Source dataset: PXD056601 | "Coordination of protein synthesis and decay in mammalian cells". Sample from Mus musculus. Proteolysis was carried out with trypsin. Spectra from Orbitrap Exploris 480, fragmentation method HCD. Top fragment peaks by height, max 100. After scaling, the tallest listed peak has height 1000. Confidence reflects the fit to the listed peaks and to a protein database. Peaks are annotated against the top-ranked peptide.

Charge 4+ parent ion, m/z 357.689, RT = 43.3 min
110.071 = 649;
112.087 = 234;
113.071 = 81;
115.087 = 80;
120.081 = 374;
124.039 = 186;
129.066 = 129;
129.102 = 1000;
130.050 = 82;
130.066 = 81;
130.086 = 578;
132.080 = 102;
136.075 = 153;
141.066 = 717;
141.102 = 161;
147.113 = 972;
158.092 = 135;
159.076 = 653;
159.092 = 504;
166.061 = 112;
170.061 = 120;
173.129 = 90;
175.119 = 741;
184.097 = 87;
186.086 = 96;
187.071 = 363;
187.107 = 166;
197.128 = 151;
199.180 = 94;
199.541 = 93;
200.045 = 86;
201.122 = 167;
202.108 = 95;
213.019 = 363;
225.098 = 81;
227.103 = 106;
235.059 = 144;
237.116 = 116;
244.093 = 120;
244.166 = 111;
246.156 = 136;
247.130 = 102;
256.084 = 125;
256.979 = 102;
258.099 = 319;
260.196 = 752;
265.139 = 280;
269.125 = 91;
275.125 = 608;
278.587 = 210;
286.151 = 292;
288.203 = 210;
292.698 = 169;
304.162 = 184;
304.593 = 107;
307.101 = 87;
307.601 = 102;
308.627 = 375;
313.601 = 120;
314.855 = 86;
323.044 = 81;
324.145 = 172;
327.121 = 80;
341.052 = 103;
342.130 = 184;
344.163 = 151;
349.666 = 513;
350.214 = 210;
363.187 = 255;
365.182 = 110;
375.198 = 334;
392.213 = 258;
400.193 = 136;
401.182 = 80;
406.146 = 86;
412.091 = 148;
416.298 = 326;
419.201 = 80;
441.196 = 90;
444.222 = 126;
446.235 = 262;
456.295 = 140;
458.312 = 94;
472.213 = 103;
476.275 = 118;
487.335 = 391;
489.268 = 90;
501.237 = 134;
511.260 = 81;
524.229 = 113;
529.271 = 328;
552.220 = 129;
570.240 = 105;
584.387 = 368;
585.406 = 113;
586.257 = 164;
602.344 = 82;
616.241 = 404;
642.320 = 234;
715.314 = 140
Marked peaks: 147.11 = y1, 416.30 = y3, 487.34 = y4, 584.39 = y5, 292.70 = y5(2+), 275.13 = b2, 616.24 = b5, 308.63 = b5(2+), 715.31 = b6, 129.10 = y1-H2O, 130.09 = y1-NH3, 247.13 = a2, 342.13 = int. PED, 441.20 = int. PEDV, 570.24 = int. PEDVE, 110.07 = immonium H, 112.09 = immonium R-NH3
Peptide matches:
- HHPEDVEPALRK: very strong, 99%
Chemical formula: C62H98N20O19
Calculated mass: 1426.7317 Da
Intensity explained: 31%
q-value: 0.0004
Observed mass: 1426.727 Da